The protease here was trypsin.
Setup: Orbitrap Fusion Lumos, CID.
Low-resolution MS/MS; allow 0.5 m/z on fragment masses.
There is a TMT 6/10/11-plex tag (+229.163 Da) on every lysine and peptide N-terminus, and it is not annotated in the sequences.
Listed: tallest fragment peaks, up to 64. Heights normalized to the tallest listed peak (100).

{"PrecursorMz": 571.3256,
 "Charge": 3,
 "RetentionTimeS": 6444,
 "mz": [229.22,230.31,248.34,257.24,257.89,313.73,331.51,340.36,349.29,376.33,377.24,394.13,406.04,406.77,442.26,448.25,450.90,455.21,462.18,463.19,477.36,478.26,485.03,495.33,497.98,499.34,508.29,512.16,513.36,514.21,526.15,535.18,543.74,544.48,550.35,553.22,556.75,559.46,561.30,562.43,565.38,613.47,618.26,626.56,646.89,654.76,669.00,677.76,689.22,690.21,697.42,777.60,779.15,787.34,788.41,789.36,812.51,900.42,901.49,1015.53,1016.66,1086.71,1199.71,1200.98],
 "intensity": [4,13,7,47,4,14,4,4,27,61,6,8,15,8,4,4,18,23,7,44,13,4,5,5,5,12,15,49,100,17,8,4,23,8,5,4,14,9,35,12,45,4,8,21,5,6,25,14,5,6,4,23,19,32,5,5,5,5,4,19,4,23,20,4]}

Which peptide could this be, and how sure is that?
ETTPELDALHK
Probability: 0.99

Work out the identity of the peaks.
{"513.36": "y2", "376.33": "y1", "257.24": "y2++", "565.38": "parent-H2O+++", "463.19": "y6++", "561.30": "b3", "787.34": "b5", "349.29": "y4++", "669.00": "b10++", "1086.71": "b8", "543.74": "b8++", "626.56": "y3", "1199.71": "b9", "1015.53": "b7", "450.90": "b6++", "514.21": "y2 M+1", "508.29": "b7++", "313.73": "y3++", "677.76": "y10++", "499.34": "b7-H2O++", "562.43": "b3 M+1", "406.77": "y5++", "377.24": "y1 M+1", "788.41": "b5 M+1", "812.51": "y5", "495.33": "y2-H2O", "900.42": "b6", "697.42": "y4", "1016.66": "b7 M+1"}

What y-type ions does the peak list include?
y1, y2, y3, y4, y5, y6 and y10.

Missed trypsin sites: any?
None present.

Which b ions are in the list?
b3, b5, b6, b7, b8, b9 and b10.

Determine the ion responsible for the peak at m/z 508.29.
m/z 508.29 = b7++; the first 7 residues (ETTPELD), charge 2+.